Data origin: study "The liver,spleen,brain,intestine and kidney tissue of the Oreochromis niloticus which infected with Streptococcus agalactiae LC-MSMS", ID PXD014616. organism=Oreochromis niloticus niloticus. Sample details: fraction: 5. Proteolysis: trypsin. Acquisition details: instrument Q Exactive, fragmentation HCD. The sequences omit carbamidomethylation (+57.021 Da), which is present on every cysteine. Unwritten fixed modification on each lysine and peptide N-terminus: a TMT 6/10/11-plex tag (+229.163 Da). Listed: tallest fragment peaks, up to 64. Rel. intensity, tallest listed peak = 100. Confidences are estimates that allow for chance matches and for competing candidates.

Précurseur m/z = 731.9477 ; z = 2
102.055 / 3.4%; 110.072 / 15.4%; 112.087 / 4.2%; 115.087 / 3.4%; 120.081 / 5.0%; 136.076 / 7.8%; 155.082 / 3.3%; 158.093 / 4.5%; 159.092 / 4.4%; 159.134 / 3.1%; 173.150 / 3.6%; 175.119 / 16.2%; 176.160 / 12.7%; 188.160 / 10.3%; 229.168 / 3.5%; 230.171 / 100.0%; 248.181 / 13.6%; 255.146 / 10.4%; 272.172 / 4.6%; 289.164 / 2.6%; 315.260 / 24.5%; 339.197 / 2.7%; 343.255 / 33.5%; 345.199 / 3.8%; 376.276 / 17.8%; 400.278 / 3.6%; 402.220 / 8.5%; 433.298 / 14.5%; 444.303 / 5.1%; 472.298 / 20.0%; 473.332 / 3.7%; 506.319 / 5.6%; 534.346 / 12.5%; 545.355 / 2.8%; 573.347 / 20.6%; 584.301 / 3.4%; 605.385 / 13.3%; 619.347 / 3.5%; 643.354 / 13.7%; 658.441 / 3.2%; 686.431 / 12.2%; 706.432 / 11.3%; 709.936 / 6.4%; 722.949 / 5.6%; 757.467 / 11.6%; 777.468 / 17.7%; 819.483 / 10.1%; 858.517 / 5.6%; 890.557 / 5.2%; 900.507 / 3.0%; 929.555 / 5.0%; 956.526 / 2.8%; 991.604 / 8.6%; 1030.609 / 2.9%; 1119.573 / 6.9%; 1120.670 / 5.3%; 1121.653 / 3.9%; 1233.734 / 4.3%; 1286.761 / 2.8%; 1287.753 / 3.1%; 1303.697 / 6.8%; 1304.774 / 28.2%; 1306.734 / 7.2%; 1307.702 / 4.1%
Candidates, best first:
* LETIATATGK (0.99)
Mods: only the fixed ones; Elemental formula: C59[13C]8H117N13[15N]2O20; Calculated monoisotopic mass: 1461.8808 Da; Cleavages seen: 9 of 9; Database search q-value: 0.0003; Order not fixed by the main ion series: none
Ion assignments:
102.06,imm E
230.17,whole tag
315.26,a1
343.26,b1
376.28,y1
433.30,y2
444.30,a2
472.30,b2
534.35,y3
545.36,a3
573.35,b3
605.39,y4
686.43,b4
706.43,y5
722.95,precursor-H2O++
757.47,b5
777.47,y6
858.52,b6
890.56,y7
929.56,b7
991.60,y8
1030.61,b8